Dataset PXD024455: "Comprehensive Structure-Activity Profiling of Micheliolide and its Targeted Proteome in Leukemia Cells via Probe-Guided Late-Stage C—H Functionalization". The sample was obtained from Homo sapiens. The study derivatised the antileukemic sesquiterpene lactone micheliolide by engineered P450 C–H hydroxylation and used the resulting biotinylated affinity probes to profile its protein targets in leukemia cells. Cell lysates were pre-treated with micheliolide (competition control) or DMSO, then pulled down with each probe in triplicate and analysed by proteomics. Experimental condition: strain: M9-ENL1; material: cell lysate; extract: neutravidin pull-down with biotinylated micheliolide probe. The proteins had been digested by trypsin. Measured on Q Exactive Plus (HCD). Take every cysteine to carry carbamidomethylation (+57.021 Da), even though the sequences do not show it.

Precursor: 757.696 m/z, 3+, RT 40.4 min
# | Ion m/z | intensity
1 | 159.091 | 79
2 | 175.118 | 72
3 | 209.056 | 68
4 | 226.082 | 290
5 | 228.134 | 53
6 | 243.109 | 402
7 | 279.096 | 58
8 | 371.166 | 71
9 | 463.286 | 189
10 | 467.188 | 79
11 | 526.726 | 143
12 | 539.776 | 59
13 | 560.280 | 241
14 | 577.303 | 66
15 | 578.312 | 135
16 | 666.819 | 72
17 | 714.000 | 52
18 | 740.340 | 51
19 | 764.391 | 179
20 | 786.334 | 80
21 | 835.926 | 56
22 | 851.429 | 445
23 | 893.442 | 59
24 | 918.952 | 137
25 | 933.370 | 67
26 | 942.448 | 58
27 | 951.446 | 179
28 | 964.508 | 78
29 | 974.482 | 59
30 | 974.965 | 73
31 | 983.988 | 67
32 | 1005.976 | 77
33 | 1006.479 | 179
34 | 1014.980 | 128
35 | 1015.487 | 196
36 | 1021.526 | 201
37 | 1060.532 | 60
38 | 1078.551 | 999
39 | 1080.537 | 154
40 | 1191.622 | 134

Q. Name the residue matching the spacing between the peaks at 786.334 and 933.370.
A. The spacing comes out at 147.036. That corresponds to methionine (M) with oxidation, residue mass 147.035.

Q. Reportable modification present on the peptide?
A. Yes. To be listed: oxidation on M8.

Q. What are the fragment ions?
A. 463.286 y4; 578.312 y5 +D; 764.391 y6 +W; 851.429 y7 +S; 964.508 y8 +L; 1021.526 y9 +G; 1078.551 y10 +G; 539.776 y10++; 1191.622 y11 +I; 835.926 y15++; 893.442 y16++ +D; 1014.980 y18++ +QD; 243.109 b2 +NQ; 371.166 b3 +Q; 786.334 b7; 933.370 b8 +M[Oxidation]; 467.188 b8++; 1060.532 y10-H2O; 942.448 y17-NH3++; 1005.976 y18-H2O++; 1006.479 y18-NH3++; 226.082 b2-NH3; 228.134 IGG internal; 159.091 imm W; 1015.487 y18++ iso1

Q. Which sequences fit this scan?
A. {"NQQDDGKM[Oxidation]FIGGLSWDTSKK": "99%"}

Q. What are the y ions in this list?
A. y4, y5, y6, y7, y8, y9, y10, y11, y15, y16 and y18.

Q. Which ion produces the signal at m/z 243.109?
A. The ion b2 accounts for m/z 243.109: the first 2 residues (NQ), charge 1+.